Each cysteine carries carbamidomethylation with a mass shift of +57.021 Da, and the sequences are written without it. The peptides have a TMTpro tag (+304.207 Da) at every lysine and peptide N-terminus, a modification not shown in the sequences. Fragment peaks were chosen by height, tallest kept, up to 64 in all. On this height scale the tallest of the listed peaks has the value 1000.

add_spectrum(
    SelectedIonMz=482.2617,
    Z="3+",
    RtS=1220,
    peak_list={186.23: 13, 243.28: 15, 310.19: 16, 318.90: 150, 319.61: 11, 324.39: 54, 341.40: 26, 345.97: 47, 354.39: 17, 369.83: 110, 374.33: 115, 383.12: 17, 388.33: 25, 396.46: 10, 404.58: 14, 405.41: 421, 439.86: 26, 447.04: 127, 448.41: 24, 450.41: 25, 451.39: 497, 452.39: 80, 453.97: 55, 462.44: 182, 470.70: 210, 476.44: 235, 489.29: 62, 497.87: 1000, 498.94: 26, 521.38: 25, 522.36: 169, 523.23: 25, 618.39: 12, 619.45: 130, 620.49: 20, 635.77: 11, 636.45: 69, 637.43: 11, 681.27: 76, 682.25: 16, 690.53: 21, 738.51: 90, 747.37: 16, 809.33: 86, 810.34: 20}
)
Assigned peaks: 318.90 -> y3(2+), 369.83 -> b4(2+), 405.41 -> b5(2+), 451.39 -> y1, 452.39 -> y1+i, 462.44 -> b6(2+), 476.44 -> precursor-H2O(3+), 497.87 -> b7(2+), 521.38 -> b2, 522.36 -> y2, 523.23 -> y2+i, 619.45 -> y3-NH3, 620.49 -> y3-NH3+i, 636.45 -> y3, 637.43 -> y3+i, 681.27 -> b3, 682.25 -> b3+i, 690.53 -> y4-NH3, 738.51 -> b4, 809.33 -> b5, 810.34 -> b5+i
First choice: DTCGANAK
Confidence in the match: confident, 99%
Precursor mass error: -0.3 ppm
Intensity explained: 78%
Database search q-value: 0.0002
Taxon: Homo sapiens
Order taken from the database: D1-T2

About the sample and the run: The origin of the sample is Homo sapiens. Recorded for this sample: material: cultured cells; health: pancreatic ductal adenocarcinoma (KRAS mutant); extract: total peptides (global proteome); multiplexed conditions: SCH772984 1 uM vs vehicle (DMSO), 1 h and 24 h; fraction: 16. For digestion, trypsin was used. Precursors were fragmented using CID; instrument: Orbitrap Fusion Lumos. Expect fragment mass errors of up to 0.5 m/z.